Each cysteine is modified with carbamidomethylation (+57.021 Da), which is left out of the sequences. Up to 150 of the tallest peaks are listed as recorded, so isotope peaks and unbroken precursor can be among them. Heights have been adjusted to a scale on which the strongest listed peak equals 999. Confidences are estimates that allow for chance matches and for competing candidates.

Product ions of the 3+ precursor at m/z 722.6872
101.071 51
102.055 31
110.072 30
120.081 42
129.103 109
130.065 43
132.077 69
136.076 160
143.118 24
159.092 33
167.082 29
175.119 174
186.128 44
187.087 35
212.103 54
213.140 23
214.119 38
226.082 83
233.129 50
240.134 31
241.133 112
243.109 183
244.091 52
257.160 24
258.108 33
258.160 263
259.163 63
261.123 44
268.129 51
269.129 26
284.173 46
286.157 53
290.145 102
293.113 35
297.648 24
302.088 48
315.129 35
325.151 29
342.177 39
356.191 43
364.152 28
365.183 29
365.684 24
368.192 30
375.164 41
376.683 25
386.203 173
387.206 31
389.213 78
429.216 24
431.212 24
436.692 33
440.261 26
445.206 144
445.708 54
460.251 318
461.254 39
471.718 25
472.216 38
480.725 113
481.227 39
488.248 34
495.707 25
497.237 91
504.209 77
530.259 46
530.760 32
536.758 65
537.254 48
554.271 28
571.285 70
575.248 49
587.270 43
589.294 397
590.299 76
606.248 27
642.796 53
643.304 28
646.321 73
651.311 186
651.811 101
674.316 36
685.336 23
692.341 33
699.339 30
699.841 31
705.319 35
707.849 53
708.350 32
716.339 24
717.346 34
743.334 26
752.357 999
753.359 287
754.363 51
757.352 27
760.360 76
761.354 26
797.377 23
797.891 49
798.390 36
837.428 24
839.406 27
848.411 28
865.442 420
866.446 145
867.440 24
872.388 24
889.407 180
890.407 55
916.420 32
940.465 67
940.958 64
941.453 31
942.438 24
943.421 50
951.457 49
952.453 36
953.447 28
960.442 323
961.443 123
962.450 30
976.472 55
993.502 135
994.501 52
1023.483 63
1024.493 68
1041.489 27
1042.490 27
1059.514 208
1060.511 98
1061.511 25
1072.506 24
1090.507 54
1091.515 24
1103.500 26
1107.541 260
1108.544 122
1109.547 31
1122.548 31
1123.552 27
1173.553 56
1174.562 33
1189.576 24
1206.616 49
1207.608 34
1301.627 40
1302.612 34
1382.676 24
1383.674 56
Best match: KQEPYNEAVNQLYEAVDR, probability 99%
Chemical formula: C94H144N26O33
Monoisotopic mass: 2165.0389 Da
Mass error: +0.4 ppm
Share of listed intensity explained: 74%
Fragment matches:
  752.36 y6
  865.44 y7
  589.29 y5
  960.44 b8
  460.25 y4
  753.36 y6 M+1
  1107.54 y9
  1059.51 b9
  651.31 b11^2
  243.11 int(NQ)
  889.41 b7
  175.12 y1
  386.20 b3
  136.08 imm(Y)
  866.45 y7 M+1
  445.21 b7^2
  993.50 y8
  961.44 b8 M+1
  1108.54 y9 M+1
  480.73 b8^2
  290.15 y2
  651.81 b11^2 M+1
  1060.51 b9 M+1
  226.08 int(NE-18)
  389.21 y3
  504.21 int(EPYN)
  590.30 y5 M+1
  760.36 b6
  646.32 b5
  571.29 y5-18
  1173.55 b10
  976.47 y8-17
  890.41 b7 M+1
  1090.51 y9-17
  445.71 b7^2 M+1
  707.85 b12^2
  642.80 b11-17^2
  994.50 y8 M+1
  244.09 int(NE)
  101.07 imm(Q)
  754.36 y6 M+2
  233.13 b4-18^2
  943.42 b8-17
  575.25 int(PYNEA)
  1206.62 y10
  530.26 b9^2
  261.12 int(PY)
  356.19 int(NQL)
  120.08 b2-18^2
  375.16 int(PYN)
  342.18 int(VNQ)
  461.25 y4 M+1
  481.23 b8^2 M+1
  472.22 b8-17^2
  214.12 int(VN)
  674.32 int(PYNEAV)
  293.11 int(YE)
  315.13 int(NEA)
  488.25 y8-18^2
  258.11 int(QE)
  436.69 b7-17^2
  1174.56 b10 M+1
  708.35 b12^2 M+1
  530.76 b9^2 M+1
  102.06 imm(E)
  1109.55 y9 M+2
  240.13 b2-17
  699.84 b12-17^2 M+1
  387.21 b3 M+1
  699.34 b12-17^2
  962.45 b8 M+2
  368.19 b3-18
  848.41 y7-17
  554.27 y9^2
  364.15 int(YEA)
  1041.49 b9-18
  1042.49 b9-18 M+1
  743.33 b6-17
  471.72 b8-18^2
  376.68 y6^2
  1061.51 b9 M+2
  942.44 b8-18
  1091.52 y9-17 M+1
  872.39 b7-17
  1189.58 y10-17
  257.16 b2

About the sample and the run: organism=Arabidopsis thaliana. Experimental condition: strain: Columbia-0; genotype: wild type. Enzyme: trypsin. The instrument in this experiment was Q Exactive HF; ions were fragmented by HCD.